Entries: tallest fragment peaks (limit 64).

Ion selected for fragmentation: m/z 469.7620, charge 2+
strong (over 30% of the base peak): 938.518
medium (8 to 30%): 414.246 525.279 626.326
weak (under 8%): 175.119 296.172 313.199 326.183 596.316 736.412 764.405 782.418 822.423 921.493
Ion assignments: 175.119 y1, 414.246 y4, 626.326 y6, 313.199 b3, 525.279 b5, 596.316 b6, 764.405 b8, 326.183 y3-NH3, 822.423 y8-NH3, 296.172 b3-NH3, 736.412 a8, 938.518 precursor
Peptide candidates:
- VGRPDAPAR: almost certain
Monoisotopic mass: 937.5094 Da; Precursor mass error: +0.1 ppm; Explained intensity: 98%; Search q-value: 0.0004; Peptide ends: one end was not made by the enzyme; Order not shown by the fragments: V1-R3, P4-D5, P7-A8

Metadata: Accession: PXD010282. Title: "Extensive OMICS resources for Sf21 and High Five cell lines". Organisms in this study: Spodoptera frugiperda and Trichoplusia ni. Conditions of this sample: strain: High Five; material: cells; extract: tryptic peptides, high pH reversed-phase prefractionated; method: MaxQuant Andromeda peak list, HCD FTMS. Protease: trypsin. Note that fragments of known charge are reported as if singly charged.